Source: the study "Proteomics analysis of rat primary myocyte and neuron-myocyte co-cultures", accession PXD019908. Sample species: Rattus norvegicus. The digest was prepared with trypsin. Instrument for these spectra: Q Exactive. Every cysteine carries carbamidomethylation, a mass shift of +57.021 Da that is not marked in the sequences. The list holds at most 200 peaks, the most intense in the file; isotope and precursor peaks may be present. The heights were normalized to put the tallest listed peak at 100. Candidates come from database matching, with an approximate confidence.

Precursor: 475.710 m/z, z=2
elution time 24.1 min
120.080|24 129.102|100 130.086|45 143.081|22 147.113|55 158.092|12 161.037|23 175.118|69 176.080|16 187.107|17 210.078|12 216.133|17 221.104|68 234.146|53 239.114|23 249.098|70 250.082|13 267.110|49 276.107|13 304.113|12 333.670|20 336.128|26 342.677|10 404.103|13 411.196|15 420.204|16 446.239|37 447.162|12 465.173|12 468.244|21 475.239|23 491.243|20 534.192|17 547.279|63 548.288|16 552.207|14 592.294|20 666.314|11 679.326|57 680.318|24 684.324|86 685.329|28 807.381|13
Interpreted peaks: 147.113 y1; 234.146 y2; 468.244 y4; 684.324 y6; 411.196 y7 2+; 267.110 b2; 129.102 y1-H2O; 130.086 y1-NH3; 216.133 y2-H2O; 666.314 y6-H2O; 249.098 b2-H2O; 336.128 b3-H2O; 465.173 b4-H2O; 552.207 b5-H2O; 239.114 a2; 304.113 internal SES; 120.080 imm. F; 685.329 y6 13C
Candidate peptides:
  EHSESFSK - 90%
Chemical formula: C40H59N11O16
Theoretical neutral mass: 949.4141 Da
Intensity explained: 51%
Bonds covered: 5 of 7
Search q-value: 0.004
Organism: Rattus norvegicus
Precursor neutral mass: 949.405 Da
Order not shown by the fragments: S3-E4, S5-F6